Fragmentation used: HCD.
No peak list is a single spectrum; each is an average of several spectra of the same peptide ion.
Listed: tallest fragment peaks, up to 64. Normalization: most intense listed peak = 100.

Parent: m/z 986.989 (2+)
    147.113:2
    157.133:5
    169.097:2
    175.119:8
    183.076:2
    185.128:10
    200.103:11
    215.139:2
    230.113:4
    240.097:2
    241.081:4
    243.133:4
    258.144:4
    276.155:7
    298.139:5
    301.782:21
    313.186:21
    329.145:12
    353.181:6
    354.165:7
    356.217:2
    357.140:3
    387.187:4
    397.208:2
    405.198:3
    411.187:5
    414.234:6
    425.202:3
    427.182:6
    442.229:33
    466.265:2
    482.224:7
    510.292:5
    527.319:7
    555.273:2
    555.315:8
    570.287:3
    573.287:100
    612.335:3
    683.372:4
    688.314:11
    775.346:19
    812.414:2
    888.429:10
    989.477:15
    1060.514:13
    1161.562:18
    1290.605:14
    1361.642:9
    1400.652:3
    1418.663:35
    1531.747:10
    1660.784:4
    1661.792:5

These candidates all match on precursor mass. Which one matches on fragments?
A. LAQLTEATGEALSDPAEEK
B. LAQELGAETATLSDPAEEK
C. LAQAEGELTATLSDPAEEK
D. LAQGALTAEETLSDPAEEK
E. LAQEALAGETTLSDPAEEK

Best fit: B

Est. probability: 99%
Fragment matches: {"y5": 573.287, "y14": 1418.663, "b4": 442.229, "b3": 313.186, "y7": 775.346, "y11": 1161.562, "y9": 989.477, "y12": 1290.605, "y10": 1060.514, "internal AQE": 329.145, "y6": 688.314, "internal AQ": 200.103, "y15": 1531.747, "b2": 185.128, "y8": 888.429, "y13": 1361.642, "b5": 555.315, "a5": 527.319, "y2": 276.155, "a4": 414.234, "internal PAEE": 427.182, "internal PAE": 298.139, "y16 13C": 1661.792, "a2": 157.133, "y3-H2O": 387.187, "internal EL": 243.133, "b7": 683.372, "y16": 1660.784, "y2-H2O": 258.144, "y3": 405.198, "b4-NH3": 425.202, "b6": 612.335, "b8": 812.414, "y5-H2O": 555.273, "internal TL": 215.139, "y1": 147.113, "internal PA": 169.097}